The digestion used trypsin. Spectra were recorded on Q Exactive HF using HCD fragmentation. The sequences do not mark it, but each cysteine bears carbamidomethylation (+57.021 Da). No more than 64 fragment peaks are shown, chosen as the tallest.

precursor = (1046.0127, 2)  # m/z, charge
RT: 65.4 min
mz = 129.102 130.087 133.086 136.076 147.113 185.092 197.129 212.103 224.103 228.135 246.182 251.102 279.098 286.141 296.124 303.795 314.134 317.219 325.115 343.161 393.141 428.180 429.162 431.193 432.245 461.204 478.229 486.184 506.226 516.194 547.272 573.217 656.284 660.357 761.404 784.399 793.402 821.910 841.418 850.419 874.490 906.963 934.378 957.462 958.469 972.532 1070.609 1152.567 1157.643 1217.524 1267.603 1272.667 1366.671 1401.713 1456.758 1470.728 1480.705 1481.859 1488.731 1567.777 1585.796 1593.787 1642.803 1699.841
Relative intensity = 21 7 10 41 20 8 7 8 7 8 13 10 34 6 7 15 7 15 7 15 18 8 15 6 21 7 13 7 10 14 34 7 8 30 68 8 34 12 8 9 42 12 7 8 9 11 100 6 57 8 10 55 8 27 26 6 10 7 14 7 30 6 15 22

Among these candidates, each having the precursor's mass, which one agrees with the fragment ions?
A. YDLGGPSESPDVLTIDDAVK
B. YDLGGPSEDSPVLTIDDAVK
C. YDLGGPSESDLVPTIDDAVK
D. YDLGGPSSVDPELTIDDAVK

The answer is B. The counts of b and y ions that match are 21 for A, 24 for B, 20 for C and 20 for D.

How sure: secure, 99%
Labelled peaks:
y1-H2O 129.102
y1-NH3 130.087
immonium Y 136.076
y1 147.113
internal-PS 185.092
internal-PV 197.129
internal-GGP 212.103
internal-LGG 228.135
y2 246.182
a2 251.102
b2 279.098
internal-DLG 286.141
internal-PSE-H2O 296.124
internal-PSE 314.134
y3 317.219
internal-DLGG 343.161
internal-PSED 429.162
b4-H2O 431.193
y4 432.245
a5 478.229
b5 506.226
internal-PSEDS 516.194
y5 547.272
y6 660.357
y7 761.404
y15-H2O++ 784.399
y15++ 793.402
y16++ 821.910
y17-H2O++ 841.418
y17++ 850.419
y8 874.490
y18++ 906.963
b9 934.378
y10 1070.609
y11 1157.643
b12 1217.524
y12 1272.667
y13 1401.713
y14-H2O 1470.728
y14 1488.731
y15-H2O 1567.777
y15 1585.796
y16 1642.803
y17 1699.841